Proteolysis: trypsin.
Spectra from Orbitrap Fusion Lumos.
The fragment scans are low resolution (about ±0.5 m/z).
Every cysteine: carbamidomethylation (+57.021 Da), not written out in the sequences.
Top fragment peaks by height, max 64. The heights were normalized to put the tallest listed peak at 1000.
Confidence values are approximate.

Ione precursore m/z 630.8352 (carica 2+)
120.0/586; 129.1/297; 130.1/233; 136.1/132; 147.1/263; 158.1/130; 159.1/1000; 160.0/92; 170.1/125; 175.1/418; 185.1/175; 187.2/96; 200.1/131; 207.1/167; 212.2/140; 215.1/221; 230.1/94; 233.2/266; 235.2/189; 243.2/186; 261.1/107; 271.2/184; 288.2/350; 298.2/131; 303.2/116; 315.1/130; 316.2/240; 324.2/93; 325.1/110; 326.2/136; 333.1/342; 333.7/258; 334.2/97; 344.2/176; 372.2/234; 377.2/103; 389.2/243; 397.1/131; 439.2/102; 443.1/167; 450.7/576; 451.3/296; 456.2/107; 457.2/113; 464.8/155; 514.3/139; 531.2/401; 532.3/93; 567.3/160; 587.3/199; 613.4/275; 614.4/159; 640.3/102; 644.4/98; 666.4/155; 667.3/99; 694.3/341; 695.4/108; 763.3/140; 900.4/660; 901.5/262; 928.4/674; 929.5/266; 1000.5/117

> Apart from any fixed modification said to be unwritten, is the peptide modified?
Modifications to report: none.

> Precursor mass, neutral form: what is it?
In daltons, 1259.656, from (m/z − 1.00728) × 2.

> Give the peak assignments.
147.1 y(1), 333.1 y(2), 567.3 y(4), 1000.5 y(7), 261.1 b(2), 531.2 b(4), 694.3 b(5), 928.4 b(7), 129.1 y(1)-18, 315.1 y(2)-18, 316.2 y(2)-17, 243.2 b(2)-18, 514.3 b(4)-17, 233.2 a(2), 666.4 a(5), 136.1 immonium Y, 159.1 immonium W, 532.3 b(4) 13C, 695.4 b(5) 13C, 929.5 b(7) 13C

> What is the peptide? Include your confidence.
  FLNRYPHWK | firm

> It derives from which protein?
Bifunctional chorismate mutase/prephenate dehydratase (pheA, P0A9J9), residues 219 to 227.